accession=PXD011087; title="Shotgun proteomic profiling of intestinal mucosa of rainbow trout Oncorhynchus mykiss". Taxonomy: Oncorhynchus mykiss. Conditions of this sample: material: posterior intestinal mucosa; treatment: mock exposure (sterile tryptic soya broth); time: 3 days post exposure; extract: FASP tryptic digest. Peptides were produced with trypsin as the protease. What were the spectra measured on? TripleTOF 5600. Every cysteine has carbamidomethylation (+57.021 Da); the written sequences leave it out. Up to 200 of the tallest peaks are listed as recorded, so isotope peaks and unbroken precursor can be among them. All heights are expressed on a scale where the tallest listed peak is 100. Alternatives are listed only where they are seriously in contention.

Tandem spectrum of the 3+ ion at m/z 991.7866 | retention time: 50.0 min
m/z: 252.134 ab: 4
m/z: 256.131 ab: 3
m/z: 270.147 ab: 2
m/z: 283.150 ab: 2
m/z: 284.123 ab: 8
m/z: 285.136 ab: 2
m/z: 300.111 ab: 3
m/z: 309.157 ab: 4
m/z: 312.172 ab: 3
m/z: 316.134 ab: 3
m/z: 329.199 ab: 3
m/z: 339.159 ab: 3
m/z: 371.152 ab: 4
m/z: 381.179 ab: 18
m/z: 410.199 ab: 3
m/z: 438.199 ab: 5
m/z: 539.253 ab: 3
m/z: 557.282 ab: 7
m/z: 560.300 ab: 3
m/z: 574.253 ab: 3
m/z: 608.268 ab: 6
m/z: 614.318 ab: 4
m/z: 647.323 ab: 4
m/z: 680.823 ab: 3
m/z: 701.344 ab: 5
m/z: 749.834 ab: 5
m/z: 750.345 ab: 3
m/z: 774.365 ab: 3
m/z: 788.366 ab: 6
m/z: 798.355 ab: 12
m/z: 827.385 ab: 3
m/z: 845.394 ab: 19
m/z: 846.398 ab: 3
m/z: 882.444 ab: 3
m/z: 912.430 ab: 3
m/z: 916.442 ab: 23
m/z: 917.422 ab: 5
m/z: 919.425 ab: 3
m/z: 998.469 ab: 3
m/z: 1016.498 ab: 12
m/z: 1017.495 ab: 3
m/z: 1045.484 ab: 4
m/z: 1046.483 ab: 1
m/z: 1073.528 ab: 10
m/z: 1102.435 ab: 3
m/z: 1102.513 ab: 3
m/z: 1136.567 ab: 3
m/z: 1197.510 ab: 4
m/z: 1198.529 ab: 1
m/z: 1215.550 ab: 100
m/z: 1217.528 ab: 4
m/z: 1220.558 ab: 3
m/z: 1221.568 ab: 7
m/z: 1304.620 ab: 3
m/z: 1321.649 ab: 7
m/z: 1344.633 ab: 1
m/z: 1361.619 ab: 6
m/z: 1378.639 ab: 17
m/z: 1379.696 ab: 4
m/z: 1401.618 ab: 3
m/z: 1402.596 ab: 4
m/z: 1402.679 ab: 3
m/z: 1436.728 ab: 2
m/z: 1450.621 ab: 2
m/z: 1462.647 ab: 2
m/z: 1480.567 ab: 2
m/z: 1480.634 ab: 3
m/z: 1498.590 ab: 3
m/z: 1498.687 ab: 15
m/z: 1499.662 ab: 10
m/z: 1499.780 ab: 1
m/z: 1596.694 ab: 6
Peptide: GPPGPPGSSGPQGFTGPPGEP[Oxidation]GEAGSSGPMGPR
Confidence: 99%
Monoisotopic mass: 2972.3359 Da
Matched intensity: 73%
Annotation:
b(3) 252.13
int TGP 256.13
b(4) 309.16
y(3)-NH3 312.17
y(3) 329.20
int PPGE 381.18
y(5) 557.28
y(13)++ 608.27
y(6) 614.32
b(8) 647.32
y(7) 701.34
y(16)++ 749.83
y(8) 788.37
y(17)++ 798.36
y(9)-H2O 827.39
y(9) 845.39
y(9) M+1 846.40
y(10) 916.44
b(12)-H2O 998.47
b(12) 1016.50
b(12) M+1 1017.50
y(11) 1045.48
y(11) M+1 1046.48
b(13) 1073.53
y(12) 1102.51
y(13)-H2O 1197.51
y(13)-NH3 1198.53
y(13) 1215.55
b(14) 1220.56
b(15)-NH3 1304.62
b(15) 1321.65
y(30)++ 1361.62
b(16) 1378.64
y(15) 1401.62
y(16)-H2O 1480.63
y(16) 1498.69